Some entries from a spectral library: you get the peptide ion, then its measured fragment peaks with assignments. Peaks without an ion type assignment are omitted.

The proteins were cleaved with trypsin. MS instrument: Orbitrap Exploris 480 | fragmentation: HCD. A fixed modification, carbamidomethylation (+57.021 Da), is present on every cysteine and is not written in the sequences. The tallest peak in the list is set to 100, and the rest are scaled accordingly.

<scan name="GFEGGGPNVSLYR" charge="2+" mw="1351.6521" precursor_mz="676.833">
<mz>102.055 120.081 136.075 175.119 177.102 205.097 301.114 338.182 424.732 451.267 538.297 637.370 848.461 905.485 962.503 1019.523 1130.560 1148.566</mz>
<intensity>15 42 12 22 92 53 22 12 10 7 57 10 45 30 32 100 9 31</intensity>
<label>"E immonium" "F immonium" "Y immonium" "y1" "a2" "b2" "int. EGGG" "y2" "y7++" "y3" "y4" "y5" "y7" "y8" "y9" "y10" "y11-H2O" "y11"</label>
</scan>
Conf.: 99%

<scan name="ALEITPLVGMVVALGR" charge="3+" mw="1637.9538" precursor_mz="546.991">
<mz>104.053 157.134 171.113 175.119 183.150 185.129 211.144 232.141 314.170 345.226 416.261 515.330 528.301 614.399 745.442 802.465 901.533 902.539</mz>
<intensity>38 83 13 16 28 55 17 23 18 32 58 100 22 45 19 84 19 21</intensity>
<label>"M immonium" "a2" "int. VA" "y1" "int. PL-CO" "b2" "int. PL" "y2" "b3" "y3" "y4" "y5" "b5" "y6" "y7" "y8" "y9" "y9 13C"</label>
</scan>
Conf.: 99%